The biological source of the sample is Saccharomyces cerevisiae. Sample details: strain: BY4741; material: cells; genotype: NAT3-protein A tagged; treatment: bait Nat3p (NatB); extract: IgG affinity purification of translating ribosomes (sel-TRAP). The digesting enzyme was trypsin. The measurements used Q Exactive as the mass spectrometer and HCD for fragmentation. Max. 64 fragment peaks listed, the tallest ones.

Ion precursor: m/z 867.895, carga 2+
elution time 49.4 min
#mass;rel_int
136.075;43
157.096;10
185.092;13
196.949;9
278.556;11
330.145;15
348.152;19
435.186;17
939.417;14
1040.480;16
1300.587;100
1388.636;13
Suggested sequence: SPYSPYTGEGMLYNR, 0.90
Molecular formula: C77H111N19O25S
Calculated monoisotopic mass: 1733.7719 Da
Share of listed intensity explained: 88%
Bonds covered: 5 of 14
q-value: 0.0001
Protein: Regulator of the glycerol channel 1 (RGC1, Q06108)
Position in protein: 851-865
Species: Saccharomyces cerevisiae
Observed mass: 1733.775 Da
Matched peaks: 136.08 [imm. Y]; 157.10 [a2]; 185.09 [b2]; 330.15 [b3-H2O]; 348.15 [b3]; 435.19 [b4]; 939.42 [y8]; 1040.48 [y9]; 1300.59 [y11]